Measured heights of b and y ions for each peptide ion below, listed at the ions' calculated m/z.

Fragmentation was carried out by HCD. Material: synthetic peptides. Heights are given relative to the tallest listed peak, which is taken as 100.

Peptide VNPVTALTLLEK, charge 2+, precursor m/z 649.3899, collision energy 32
147.113,6 <y1>; 214.119,43 <b2>; 276.155,6 <y2>; 311.171,13 <b3>; 389.239,9 <y3>; 410.240,3 <b4>; 502.324,8 <y4>; 542.834,53 <y10++>; 599.856,2 <y11++>; 603.371,18 <y5>
716.455,18 <y6>; 787.492,24 <y7>; 888.540,100 <y8>; 987.608,18 <y9>; 1084.661,50 <y10>

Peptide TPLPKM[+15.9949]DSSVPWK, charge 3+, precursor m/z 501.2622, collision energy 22
199.108,18 <b2>; 312.192,18 <b3>; 400.205,6 <b7++>; 430.245,29 <y3>; 443.721,12 <b8++>; 595.797,100 <y10++>; 616.345,12 <y5>; 652.339,71 <y11++>; 700.866,29 <y12++>

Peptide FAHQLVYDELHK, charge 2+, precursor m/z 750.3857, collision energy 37
147.113,19 <y1>; 219.113,3 <b2>; 284.172,91 <y2>; 356.172,100 <b3>; 397.256,20 <y3>; 484.230,47 <b4>; 526.298,20 <y4>; 597.314,29 <b5>; 641.325,24 <y5>; 696.383,23 <b6>
804.389,25 <y6>; 859.446,4 <b7>; 903.457,21 <y7>; 974.473,7 <b8>; 1016.541,25 <y8>; 1103.516,7 <b9>; 1144.600,9 <y9>; 1216.600,3 <b10>

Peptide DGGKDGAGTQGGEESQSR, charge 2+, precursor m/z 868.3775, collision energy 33
175.119,7 <y1>; 230.077,3 <b3>; 262.151,13 <y2>; 358.172,20 <b4>; 390.210,7 <y3>; 473.199,58 <b5>; 477.242,29 <y4>; 530.221,16 <b6>; 601.258,34 <b7>; 606.284,20 <y5>
658.279,6 <b8>; 735.327,6 <y6>; 753.843,17 <y15++>; 782.353,28 <y16++>; 792.348,22 <y7>; 810.864,90 <y17++>; 849.370,80 <y8>; 887.385,15 <b10>; 977.428,47 <y9>; 1078.476,32 <y10>
1135.497,100 <y11>; 1206.535,27 <y12>; 1263.556,75 <y13>; 1378.583,52 <y14>